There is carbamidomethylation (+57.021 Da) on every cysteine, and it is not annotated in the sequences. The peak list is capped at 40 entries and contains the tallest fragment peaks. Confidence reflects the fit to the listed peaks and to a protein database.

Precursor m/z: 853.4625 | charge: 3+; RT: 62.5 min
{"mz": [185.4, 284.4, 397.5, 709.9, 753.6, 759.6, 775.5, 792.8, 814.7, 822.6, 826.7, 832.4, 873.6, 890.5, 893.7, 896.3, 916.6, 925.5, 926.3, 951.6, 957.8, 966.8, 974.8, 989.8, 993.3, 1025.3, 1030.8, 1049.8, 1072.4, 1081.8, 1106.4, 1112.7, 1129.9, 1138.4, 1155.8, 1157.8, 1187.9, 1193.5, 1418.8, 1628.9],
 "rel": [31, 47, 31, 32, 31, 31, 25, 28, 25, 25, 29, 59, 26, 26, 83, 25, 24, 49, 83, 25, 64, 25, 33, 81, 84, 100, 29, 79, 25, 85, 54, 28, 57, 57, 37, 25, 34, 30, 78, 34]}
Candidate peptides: {"ALVILAKGAEEMETVIPTDVM[Oxidation]RR": "favoured, 80%", "ALVILAKGAEEM[Oxidation]ETVIPTDVMRR": "outside chance, 5%"}
Positional isomers that this scan does not fully resolve.
Annotated peaks (best match): y(18)(2+) = 1025.3 | y(19)(2+) = 1081.8 | y(17)(2+) = 989.8 | y(20)(2+) = 1138.4 | b(3) = 284.4 | y(21)(2+) = 1187.9 | b(7) = 709.9 | b(4) = 397.5 | b(2) = 185.4 | y(7) = 890.5 | y(7)-NH3 = 873.6 | y(6)-H2O = 775.5 | b(10) = 966.8 | y(16)-H2O(2+) = 916.6

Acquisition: Taxonomy: Pogona vitticeps. Digested with trypsin. Source instrument: Orbitrap Fusion Lumos. Low-resolution MS/MS; allow 0.5 m/z on fragment masses.